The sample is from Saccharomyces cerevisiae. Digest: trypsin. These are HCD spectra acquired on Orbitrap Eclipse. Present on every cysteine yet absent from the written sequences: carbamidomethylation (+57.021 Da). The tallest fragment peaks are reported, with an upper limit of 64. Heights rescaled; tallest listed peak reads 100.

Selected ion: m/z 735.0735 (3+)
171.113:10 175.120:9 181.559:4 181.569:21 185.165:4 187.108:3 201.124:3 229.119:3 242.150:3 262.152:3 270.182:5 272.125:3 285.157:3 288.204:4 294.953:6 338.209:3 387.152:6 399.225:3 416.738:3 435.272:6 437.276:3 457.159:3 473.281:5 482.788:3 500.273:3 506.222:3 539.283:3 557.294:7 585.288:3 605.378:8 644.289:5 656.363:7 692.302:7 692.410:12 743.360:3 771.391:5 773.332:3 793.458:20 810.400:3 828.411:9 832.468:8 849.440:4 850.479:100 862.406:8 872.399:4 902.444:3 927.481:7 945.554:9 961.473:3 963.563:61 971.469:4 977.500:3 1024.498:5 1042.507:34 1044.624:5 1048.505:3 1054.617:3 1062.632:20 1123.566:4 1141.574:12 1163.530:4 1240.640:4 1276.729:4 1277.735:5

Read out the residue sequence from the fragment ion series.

The precursor ion at m/z 735.0735 carries charge 3+, so its neutral mass is 2202.199 Da.

Series: y; read from: C-terminus; start: water plus a proton (19.018):
y1 175.120: +156.102 = R
y2 288.204: +113.084 = L/I
y3 435.272: +147.068 = F
y(n) 605.378: +170.106 = maybe A + V, or G + L/I; order not shown
y(n) 692.410: +87.032 = S
y(n) 793.458: +101.048 = T
y(n) 850.479: +57.021 = G
y(n) 963.563: +113.084 = L/I
y(n) 1062.632: +99.069 = V
y(n) 1276.729: +214.097 = maybe D + V; order not shown
The whole peptide (MH+) lies 926.48 above the last y ion, matching a stretch that the mass alone does not identify

Take a proton (1.007) as the start and read the b series from the N-terminus:
b2 171.113: +170.106 = maybe A + V, or G + L/I; order not shown
b3 270.182: +99.069 = V
b4 399.225: +129.043 = E
b5 500.273: +101.048 = T
b6 557.294: +57.021 = G
b7 656.363: +99.069 = V
b8 771.391: +115.028 = D
b9 828.411: +57.020 = G
b10 927.481: +99.070 = V
b11 1042.507: +115.026 = D
b12 1141.574: +99.067 = V
b13 1240.640: +99.066 = V

The steps fix <170.106>VETGVDGVDVVLGTS<170.106>FLR, where a mass stands for residues that they leave open. L = Leu or Ile.

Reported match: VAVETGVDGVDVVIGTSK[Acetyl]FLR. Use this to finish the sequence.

The gap of 170.106 is VA, calculated 170.106.
The gap of 170.106 is K[Acetyl], calculated 170.106.
The whole peptide comes to 2202.190 Da, against 2202.199 measured.

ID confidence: 0.99
Interpreted peaks:
175.12 → y1
288.20 → y2
435.27 → y3
605.38 → y4
692.41 → y5
793.46 → y6
850.48 → y7
963.56 → y8
1062.63 → y9
1276.73 → y11
171.11 → b2
270.18 → b3
399.23 → b4
500.27 → b5
557.29 → b6
656.36 → b7
771.39 → b8
828.41 → b9
927.48 → b10
1042.51 → b11
1141.57 → b12
1240.64 → b13
832.47 → y7-H2O
416.74 → y7-H2O^2+
945.55 → y8-H2O
473.28 → y8-H2O^2+
1044.62 → y9-H2O
539.28 → b6-H2O
810.40 → b9-H2O
1024.50 → b11-H2O
1123.57 → b12-H2O
201.12 → int(VE-CO)
229.12 → int(VE)
272.13 → int(GVD)
387.15 → int(DGVD)
1277.74 → y11 iso1